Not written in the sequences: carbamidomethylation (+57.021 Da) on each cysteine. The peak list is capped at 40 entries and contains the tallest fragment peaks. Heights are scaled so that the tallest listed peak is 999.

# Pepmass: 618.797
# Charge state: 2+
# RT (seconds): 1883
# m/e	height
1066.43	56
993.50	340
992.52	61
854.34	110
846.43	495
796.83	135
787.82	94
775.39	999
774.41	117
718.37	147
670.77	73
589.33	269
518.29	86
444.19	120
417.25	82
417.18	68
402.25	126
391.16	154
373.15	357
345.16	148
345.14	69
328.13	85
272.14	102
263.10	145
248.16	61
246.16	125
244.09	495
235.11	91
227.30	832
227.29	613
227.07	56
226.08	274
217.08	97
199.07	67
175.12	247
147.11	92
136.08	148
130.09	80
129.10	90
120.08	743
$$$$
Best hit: ENFAGEATLQ[Deamidated]R 98%
Monoisotopic mass: 1235.5782 Da; Share of listed intensity explained: 57%; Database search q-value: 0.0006; Taxon: Homo sapiens; Measured neutral mass: 1235.579 Da
Annotation: 120.08 -> F immonium | 175.12 -> y1 | 226.08 -> b2-H2O | 227.07 -> b2-NH3 | 244.09 -> b2 | 373.15 -> b3-H2O | 391.16 -> b3 | 417.25 -> y3 | 444.19 -> b4-H2O | 518.29 -> y4 | 589.33 -> y5 | 718.37 -> y6 | 775.39 -> y7 | 846.43 -> y8 | 993.50 -> y9

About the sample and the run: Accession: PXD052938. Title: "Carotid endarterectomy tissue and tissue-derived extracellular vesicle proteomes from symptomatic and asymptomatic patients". Sample: Homo sapiens. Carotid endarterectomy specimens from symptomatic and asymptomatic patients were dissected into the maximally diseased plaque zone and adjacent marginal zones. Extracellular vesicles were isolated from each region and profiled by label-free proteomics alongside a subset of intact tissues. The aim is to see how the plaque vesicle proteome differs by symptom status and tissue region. Protein digestion was performed with trypsin. Instrument: Orbitrap Exploris 480, HCD.